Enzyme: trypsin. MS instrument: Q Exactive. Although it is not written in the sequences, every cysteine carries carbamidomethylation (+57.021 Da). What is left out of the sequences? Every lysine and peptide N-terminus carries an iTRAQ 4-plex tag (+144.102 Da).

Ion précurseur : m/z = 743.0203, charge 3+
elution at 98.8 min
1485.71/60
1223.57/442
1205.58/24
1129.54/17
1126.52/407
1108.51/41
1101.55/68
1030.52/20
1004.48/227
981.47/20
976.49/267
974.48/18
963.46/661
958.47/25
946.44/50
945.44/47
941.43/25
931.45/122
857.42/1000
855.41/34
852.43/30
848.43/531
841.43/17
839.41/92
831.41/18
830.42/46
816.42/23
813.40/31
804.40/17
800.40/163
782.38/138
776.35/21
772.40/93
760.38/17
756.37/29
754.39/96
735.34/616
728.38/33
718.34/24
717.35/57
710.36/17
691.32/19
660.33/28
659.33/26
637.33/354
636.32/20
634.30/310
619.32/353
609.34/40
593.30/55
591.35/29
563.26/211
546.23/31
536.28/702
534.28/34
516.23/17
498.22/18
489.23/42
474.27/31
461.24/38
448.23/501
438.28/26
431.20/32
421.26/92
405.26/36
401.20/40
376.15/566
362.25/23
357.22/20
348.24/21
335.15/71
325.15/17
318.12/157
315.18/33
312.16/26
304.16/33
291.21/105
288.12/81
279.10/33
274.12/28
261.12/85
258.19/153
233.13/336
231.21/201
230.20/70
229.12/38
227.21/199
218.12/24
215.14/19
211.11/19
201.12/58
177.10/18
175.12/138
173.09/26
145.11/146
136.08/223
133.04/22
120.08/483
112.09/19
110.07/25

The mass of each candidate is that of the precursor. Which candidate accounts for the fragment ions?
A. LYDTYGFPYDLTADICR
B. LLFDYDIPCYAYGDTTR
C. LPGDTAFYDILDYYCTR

A = LYDTYGFPYDLTADICR. Totals of matched b and y ions: 17 for A, 3 for B and 3 for C.

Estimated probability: 0.99
Annotated peaks: {"112.09": "imm. R-NH3", "120.08": "imm. F", "133.04": "imm. C(cam)", "136.08": "imm. Y", "145.11": "whole tag", "173.09": "internal TA", "175.12": "y1", "201.12": "internal DL-CO", "215.14": "internal LT", "229.12": "internal DL", "230.20": "a1", "233.13": "internal PY-CO", "258.19": "b1", "261.12": "internal PY", "274.12": "internal IC", "279.10": "internal YD", "288.12": "internal TAD", "318.12": "y2-NH3", "335.15": "y2", "376.15": "internal PYD", "401.20": "internal DLTA", "421.26": "b2", "431.20": "y3-NH3", "448.23": "y3", "489.23": "internal PYDL", "536.28": "b3", "546.23": "y4-NH3", "563.26": "y4", "609.34": "a4", "619.32": "b4-H2O", "634.30": "y5", "637.33": "b4", "735.34": "y6", "772.40": "a5", "782.38": "b5-H2O", "800.40": "b5", "830.42": "y7-H2O", "839.41": "b6-H2O", "848.43": "y7", "857.42": "b6", "945.44": "y8-H2O", "946.44": "y8-NH3", "963.46": "y8", "976.49": "a7", "1004.48": "b7", "1108.51": "y9-H2O", "1126.52": "y9", "1223.57": "y10"}